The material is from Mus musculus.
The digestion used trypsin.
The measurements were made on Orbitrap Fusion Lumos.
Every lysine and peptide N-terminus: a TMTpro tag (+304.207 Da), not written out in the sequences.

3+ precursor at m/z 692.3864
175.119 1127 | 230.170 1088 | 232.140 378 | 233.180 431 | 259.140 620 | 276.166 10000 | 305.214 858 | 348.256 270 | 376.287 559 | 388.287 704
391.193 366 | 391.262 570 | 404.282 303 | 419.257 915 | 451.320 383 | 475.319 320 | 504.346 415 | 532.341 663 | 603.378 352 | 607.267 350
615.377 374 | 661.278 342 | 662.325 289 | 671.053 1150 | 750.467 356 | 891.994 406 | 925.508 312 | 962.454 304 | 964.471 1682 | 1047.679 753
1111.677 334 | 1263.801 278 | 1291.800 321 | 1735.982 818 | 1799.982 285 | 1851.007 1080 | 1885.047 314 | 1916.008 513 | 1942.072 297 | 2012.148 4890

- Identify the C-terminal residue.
  That is arginine (R).

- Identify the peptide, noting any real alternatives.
  NLM(+15.99)KPFLSEDTR
Confidence: very high, 99%

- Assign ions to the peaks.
  y1 175.119; y2-NH3 259.140; y2 276.166; cleaved tag 305.214; y3 391.193; a1 391.262; b1 419.257; a2 504.346; b2 532.341; y5 607.267; b3-CH4SO 615.377; parent-CH4SO 3+ 671.053; y8 964.471; b4-CH4SO 1047.679; b4 1111.677; b6-CH4SO 1291.800; b10-CH4SO 1735.982; b10 1799.982

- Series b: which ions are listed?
  b1, b2, b4 and b10.